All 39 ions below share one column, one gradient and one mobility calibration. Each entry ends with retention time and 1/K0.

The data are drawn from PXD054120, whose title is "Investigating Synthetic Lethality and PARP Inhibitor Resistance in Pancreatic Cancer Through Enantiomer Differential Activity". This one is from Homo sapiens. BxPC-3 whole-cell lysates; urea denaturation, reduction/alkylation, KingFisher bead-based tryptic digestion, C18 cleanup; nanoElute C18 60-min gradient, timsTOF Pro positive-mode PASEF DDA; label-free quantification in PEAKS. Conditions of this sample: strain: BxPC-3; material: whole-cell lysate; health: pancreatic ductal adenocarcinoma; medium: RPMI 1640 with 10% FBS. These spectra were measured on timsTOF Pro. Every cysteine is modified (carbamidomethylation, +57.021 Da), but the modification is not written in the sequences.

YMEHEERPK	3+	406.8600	7.7	0.727
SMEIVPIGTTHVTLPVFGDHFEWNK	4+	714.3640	50.4	0.984
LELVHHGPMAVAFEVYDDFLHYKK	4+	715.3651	50.0	0.935
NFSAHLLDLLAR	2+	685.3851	45.3	1.048
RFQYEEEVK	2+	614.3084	19.1	0.925
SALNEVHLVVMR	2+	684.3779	33.6	1.009
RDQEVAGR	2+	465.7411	10.0	0.804
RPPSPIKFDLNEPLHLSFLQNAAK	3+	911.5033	44.0	1.001
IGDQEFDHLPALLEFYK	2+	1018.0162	51.3	1.204
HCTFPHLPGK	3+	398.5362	20.0	0.742
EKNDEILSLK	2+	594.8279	54.5	0.927
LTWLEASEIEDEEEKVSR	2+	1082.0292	40.0	1.249
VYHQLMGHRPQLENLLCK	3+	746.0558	29.5	0.949
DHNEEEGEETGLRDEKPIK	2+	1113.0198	17.5	1.167
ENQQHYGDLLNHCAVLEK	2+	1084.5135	28.6	1.188
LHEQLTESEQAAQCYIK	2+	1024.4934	29.0	1.159
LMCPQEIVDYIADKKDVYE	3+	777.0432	48.6	1.023
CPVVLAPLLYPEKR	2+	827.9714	40.0	1.137
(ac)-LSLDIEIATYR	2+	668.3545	25.1	0.932
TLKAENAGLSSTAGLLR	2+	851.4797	30.3	1.101
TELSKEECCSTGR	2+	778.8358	13.2	1.026
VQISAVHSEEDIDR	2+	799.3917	23.1	1.048
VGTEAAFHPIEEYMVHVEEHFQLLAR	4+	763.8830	53.6	0.983
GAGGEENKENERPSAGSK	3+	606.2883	7.4	0.834
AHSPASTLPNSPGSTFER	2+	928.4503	24.5	1.115
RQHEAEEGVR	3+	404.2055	6.7	0.739
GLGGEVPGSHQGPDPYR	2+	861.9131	23.0	1.080
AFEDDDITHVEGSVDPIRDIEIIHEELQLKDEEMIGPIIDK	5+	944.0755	57.5	1.088
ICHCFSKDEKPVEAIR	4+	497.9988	19.2	0.850
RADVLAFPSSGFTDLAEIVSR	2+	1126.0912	53.5	1.265
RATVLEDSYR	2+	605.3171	18.2	0.927
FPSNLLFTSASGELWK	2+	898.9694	51.7	1.166
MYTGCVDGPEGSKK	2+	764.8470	16.5	1.014
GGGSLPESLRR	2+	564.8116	18.1	0.899
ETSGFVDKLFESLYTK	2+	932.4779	50.7	1.186
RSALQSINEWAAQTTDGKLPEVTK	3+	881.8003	40.2	1.076
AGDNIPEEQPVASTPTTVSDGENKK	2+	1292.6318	24.9	1.239
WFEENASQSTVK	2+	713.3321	26.0	0.992
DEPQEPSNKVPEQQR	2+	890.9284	16.0	1.051